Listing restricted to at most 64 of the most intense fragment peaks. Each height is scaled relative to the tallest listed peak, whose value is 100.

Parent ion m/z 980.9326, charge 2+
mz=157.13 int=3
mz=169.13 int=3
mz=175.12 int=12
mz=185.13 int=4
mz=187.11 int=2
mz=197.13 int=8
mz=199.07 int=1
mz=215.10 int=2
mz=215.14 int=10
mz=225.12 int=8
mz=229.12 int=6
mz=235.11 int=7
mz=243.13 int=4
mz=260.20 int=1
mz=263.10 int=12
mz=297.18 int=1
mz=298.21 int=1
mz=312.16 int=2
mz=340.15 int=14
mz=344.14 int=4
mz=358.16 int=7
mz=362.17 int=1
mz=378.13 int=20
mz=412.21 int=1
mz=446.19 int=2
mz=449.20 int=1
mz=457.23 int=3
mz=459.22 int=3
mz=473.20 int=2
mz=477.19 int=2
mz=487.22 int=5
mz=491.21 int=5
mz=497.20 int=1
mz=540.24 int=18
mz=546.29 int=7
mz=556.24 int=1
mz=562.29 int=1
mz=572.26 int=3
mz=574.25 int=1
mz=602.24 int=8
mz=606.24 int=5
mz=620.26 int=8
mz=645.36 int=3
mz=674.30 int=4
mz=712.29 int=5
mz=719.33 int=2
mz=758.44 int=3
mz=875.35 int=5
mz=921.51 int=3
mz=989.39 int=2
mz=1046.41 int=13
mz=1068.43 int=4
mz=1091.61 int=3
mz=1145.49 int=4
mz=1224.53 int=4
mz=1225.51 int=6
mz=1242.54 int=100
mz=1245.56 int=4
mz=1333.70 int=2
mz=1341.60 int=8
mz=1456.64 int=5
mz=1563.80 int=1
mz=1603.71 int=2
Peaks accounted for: 175.12: y1 +R, 540.24: y4 +SYD, 712.29: y6 +GD, 875.35: y7 +Y, 989.39: y8 +N, 1046.41: y9 +G, 1145.49: y10 +V, 1242.54: y11 +P, 1341.60: y12 +V, 1456.64: y13 +D, 1603.71: y14 +F, 243.13: b2 +EL, 358.16: b3 +D, 620.26: b5 +FD, 719.33: b6 +V, 1224.53: y11-H2O, 1225.51: y11-NH3, 225.12: b2-H2O, 340.15: b3-H2O, 487.22: b4-H2O, 602.24: b5-H2O, 215.14: a2, 169.13: int(VP-CO), 187.11: int(DV-CO), 197.13: int(VP), 215.10: int(DV), 229.12: int(LD), 235.11: int(DF-CO), 263.10: int(DF), 312.16: int(DVP), 378.13: int(DFD), 459.22: int(FDVP), 477.19: int(DFDV), 491.21: int(LDFD)
Suggested sequence: ELDFDVPVGNYGDSYDR
Posterior probability: 99%
Theoretical neutral mass: 1959.8487 Da
Mass error: +1.0 ppm
Matched intensity: 82%
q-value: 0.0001

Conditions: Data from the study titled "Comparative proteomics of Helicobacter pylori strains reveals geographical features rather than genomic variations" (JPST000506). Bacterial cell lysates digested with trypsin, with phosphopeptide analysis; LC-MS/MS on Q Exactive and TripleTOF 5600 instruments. Experimental condition: organism: Helicobacter pylori. Enzyme used for proteolysis: trypsin.